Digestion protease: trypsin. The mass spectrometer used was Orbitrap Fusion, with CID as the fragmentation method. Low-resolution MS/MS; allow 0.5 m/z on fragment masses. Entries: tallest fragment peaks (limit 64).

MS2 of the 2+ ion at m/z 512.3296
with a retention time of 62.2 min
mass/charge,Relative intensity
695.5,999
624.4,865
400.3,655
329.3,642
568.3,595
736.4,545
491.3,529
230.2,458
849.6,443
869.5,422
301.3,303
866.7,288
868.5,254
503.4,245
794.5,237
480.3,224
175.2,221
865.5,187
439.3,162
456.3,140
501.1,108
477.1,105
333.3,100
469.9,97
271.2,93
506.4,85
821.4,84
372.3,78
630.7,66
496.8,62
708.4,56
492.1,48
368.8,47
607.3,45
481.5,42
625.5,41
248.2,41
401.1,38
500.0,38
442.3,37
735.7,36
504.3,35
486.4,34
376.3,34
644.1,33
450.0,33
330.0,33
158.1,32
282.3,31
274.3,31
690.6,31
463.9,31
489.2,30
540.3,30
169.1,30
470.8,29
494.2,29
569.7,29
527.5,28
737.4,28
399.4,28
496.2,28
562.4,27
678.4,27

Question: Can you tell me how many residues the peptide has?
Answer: Length: 8 residues.

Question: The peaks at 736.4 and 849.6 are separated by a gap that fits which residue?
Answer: The residue matching the gap of 113.2 is leucine or isoleucine (L/I), residue mass 113.1.

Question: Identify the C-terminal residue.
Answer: Arginine (R)

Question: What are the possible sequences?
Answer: (tmt)-VAPAPAIR
Probability correct: 99%
Lower-ranked matches: -

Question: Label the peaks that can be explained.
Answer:
158.1: y1-17
175.2: y1
271.2: y2-17
301.3: a1
329.3: b1
372.3: a2
400.3: b2
401.1: b2 iso1
439.3: y4-17
456.3: y4
480.3: b3-17
481.5: b3-17 iso1
503.4: parent-18^2+
527.5: y5
568.3: b4
624.4: y6
625.5: y6 iso1
678.4: y7-17
695.5: y7
736.4: b6
737.4: b6 iso1
849.6: b7

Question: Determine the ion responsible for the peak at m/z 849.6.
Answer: Assignment for m/z 849.6: b7, i.e. the first 7 residues (VAPAPAI), charge 1+.

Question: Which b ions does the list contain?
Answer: b1, b2, b4, b6 and b7.